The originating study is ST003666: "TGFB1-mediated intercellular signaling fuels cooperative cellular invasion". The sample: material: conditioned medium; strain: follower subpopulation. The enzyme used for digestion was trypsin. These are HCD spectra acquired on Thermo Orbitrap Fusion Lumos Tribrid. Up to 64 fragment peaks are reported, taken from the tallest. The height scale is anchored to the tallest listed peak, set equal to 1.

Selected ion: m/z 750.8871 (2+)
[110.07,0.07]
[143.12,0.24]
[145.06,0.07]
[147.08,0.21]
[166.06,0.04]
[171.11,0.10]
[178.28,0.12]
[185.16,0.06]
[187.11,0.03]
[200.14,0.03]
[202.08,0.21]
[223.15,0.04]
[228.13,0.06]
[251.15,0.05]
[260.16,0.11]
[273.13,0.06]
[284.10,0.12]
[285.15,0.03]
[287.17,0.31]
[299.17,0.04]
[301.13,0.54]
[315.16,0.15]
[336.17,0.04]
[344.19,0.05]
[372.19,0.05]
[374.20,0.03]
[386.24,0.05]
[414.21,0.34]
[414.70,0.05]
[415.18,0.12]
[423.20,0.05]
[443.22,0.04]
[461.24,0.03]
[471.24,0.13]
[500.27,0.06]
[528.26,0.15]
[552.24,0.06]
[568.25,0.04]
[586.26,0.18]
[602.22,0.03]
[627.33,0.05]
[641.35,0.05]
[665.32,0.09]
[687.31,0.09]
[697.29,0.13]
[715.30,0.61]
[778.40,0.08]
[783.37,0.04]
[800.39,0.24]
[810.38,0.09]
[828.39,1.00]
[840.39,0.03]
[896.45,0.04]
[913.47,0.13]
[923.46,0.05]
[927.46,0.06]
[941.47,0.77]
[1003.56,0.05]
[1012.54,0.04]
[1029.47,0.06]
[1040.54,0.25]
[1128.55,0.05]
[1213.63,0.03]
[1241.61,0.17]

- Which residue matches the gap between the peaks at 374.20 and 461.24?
  Here the gap is 87.04, a match for serine (S) with its residue mass of 87.03.

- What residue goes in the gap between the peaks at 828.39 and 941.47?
  Gap: 113.08 | Match: leucine or isoleucine (L/I) | Residue mass: 113.08

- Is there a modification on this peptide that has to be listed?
  No reportable modification.

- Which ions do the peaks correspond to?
  110.07 is H immonium, 143.12 is int. IG-28, 145.06 is int. SG, 147.08 is y2, 171.11 is int. IG, 187.11 is int. VS, 202.08 is int. SGG, 223.15 is int. HI-28, 228.13 is int. GGI, 251.15 is int. HI, 260.16 is y3, 273.13 is a2, 285.15 is int. GGIG, 299.17 is y4-18, 301.13 is b2, 315.16 is int. SGGI, 374.20 is y5, 414.21 is b3, 414.70 is b7^2+, 415.18 is int. IGDE, 423.20 is int. HIGD, 461.24 is y6, 471.24 is b4, 568.25 is b5-18, 586.26 is b5, 687.31 is a6, 697.29 is b6-18, 715.30 is b6, 800.39 is a7, 810.38 is b7-18, 828.39 is b7, 913.47 is a8, 923.46 is b8-18, 941.47 is b8, 1012.54 is y11-18, 1040.54 is b9, 1241.61 is b12

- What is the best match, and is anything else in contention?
  YHIGDEILVSGGIGA 99%

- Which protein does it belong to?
  Transforming growth factor-beta-induced protein ig-h3 (TGFBI, Q15582), residues 571 to 585.

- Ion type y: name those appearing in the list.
  y2, y3, y5 and y6.

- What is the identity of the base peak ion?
  The ion observed at m/z 828.39 is b7. It represents the first 7 residues (YHIGDEI), charge 1+.

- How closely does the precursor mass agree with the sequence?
  We calculate m/z 750.8883, so the error is -1.6 ppm.